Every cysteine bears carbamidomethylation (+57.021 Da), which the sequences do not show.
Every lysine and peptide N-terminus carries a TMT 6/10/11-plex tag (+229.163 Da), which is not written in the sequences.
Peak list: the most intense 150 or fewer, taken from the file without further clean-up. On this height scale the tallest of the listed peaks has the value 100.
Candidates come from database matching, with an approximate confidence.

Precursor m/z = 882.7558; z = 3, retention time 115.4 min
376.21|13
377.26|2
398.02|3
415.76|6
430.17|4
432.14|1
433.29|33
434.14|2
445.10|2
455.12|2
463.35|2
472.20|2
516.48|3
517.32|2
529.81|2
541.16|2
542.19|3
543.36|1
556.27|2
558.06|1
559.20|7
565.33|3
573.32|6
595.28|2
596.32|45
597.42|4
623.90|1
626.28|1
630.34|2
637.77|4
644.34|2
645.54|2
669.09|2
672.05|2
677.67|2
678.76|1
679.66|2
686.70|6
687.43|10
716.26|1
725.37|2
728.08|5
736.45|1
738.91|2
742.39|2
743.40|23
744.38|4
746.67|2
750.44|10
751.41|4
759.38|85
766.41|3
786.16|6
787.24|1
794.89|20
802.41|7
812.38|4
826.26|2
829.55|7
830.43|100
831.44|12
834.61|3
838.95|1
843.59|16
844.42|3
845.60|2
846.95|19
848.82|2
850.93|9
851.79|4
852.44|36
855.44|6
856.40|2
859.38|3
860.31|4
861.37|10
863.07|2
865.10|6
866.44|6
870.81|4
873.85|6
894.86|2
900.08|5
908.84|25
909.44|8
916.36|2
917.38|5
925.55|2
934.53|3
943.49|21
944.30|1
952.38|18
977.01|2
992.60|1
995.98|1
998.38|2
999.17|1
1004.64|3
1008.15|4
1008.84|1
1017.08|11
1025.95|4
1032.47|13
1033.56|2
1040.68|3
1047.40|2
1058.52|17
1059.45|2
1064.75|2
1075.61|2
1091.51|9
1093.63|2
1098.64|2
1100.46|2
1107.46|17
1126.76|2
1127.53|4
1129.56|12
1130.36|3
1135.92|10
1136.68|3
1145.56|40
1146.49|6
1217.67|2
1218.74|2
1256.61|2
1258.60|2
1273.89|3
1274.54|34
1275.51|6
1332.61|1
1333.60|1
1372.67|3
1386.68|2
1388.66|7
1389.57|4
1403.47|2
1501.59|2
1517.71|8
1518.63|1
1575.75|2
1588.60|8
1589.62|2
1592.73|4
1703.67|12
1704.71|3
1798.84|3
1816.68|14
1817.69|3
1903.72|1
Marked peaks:
y1 +K: 376.21
y2 +G: 433.29
y3 +Y: 596.32
y4 +M[Oxidation]: 743.40
y5 +S: 830.43
y5^2: 415.76
y6 +I: 943.49
y7 +D: 1058.52
y7^2: 529.81
y8 +A: 1129.56
y8^2: 565.33
y9 +E: 1258.60
y10 +N: 1372.67
b5: 687.43
b6 +D: 802.41
b7 +D: 917.38
b8 +D: 1032.47
b9 +I: 1145.56
b10 +E: 1274.54
b10^2: 637.77
b11 +N: 1388.66
b12 +E: 1517.71
b12^2: 759.38
b13 +A: 1588.60
b13^2: 794.89
b14 +D: 1703.67
b14^2: 852.44
b15 +I: 1816.68
b15^2: 908.84
b16^2 +S: 952.38
b17^2 +M[Oxidation]: 1025.95
b19^2 +YG: 1135.92
y5-18: 812.38
y6-18: 925.55
b10-18: 1256.61
b12-18^2: 750.44
b14-18^2: 843.59
b15-18: 1798.84
b17-18^2: 1017.08
y1 iso1: 377.26
y2 iso1: 434.14
y3 iso1: 597.42
y4 iso1: 744.38
y5 iso1: 831.44
y6 iso1: 944.30
b8 iso1: 1033.56
y7 iso1: 1059.45
b9 iso1: 1146.49
b10 iso1: 1275.51
b11 iso1: 1389.57
b12 iso1: 1518.63
b13 iso1: 1589.62
b14 iso1: 1704.71
b15 iso1: 1817.69
Matches:
  ADTGLDDDIENEADISM[Oxidation]YGK	99%
Chemical formula: C105[13C]8H178N24[15N]2O44S
Intensity explained: 71%
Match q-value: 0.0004
Protein match: Kinesin-like protein KIF20A (KIF20A, O95235)
Location: 541-560
Taxon: Homo sapiens
Observed mass: 2645.246 Da
Order not shown by the fragments: A1-L5

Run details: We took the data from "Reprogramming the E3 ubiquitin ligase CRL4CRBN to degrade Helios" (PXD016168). The sample originates from Homo sapiens. Experimental condition: run type: fraction series; strain: Jurkat; material: cells; health: T-cell acute lymphoblastic leukemia cell line; time: 4 hours; tmt channels: vehicle (DMSO) x3, ALV1 1 µM, ALV2 1 µM; fraction: 2. Protein digestion was performed with trypsin. MS/MS on Orbitrap Fusion Lumos, fragmentation by CID. Expect fragment mass errors of up to 0.5 m/z.